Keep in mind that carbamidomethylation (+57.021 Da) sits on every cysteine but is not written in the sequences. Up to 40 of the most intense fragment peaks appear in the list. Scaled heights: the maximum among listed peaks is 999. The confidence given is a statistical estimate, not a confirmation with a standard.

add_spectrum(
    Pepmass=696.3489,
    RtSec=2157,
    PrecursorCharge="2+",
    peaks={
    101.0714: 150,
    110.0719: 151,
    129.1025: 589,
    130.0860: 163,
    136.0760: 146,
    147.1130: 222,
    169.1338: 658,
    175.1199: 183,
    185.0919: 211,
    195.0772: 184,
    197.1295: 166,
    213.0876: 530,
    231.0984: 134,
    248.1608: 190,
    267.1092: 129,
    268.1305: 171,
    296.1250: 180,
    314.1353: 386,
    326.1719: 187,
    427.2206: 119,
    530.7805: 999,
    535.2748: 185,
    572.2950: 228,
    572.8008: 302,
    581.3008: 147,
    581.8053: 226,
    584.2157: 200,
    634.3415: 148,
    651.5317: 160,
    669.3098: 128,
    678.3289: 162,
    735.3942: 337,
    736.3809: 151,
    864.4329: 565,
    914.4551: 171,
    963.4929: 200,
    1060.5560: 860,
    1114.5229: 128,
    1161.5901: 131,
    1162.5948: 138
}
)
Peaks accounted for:
147.1130	y1 +K
248.1608	y2 +T
535.2748	y5 +SAE
634.3415	y6 +V
735.3942	y7 +T
864.4329	y8 +E
963.4929	y9 +V
1060.5560	y10 +P
530.7805	y10^2
1161.5901	y11 +T
581.3008	y11^2
231.0984	b2 +ET
129.1025	y1-H2O
130.0860	y1-NH3
572.2950	y11-H2O^2
213.0876	b2-H2O
314.1353	b3-H2O
169.1338	int(PV-CO)
197.1295	int(PV)
326.1719	int(PVE)
427.2206	int(TPVE)
572.8008	y11-H2O^2 M+1
1162.5948	y11 M+1
Top candidate: ETTPVETVSAETK
How sure: very high, 99%
Modified residues: none; Molecular formula: C58H98N14O25; Precursor mass error: +0.4 ppm; Backbone bonds with an ion: 9 of 12; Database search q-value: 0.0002; Protein: Centrosomal protein of 170 kDa protein B (Cep170b, Q80U49); Location: 301-313; Organism: Mus musculus; Observed mass: 1390.683 Da; Order taken from the database: E1-T2, S9-E11

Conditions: Sample species: Mus musculus. Sample details: material: brain tryptic digest; dose: 100 ng peptide injected. The sample was digested using trypsin. Precursors were fragmented using HCD; instrument: Q Exactive.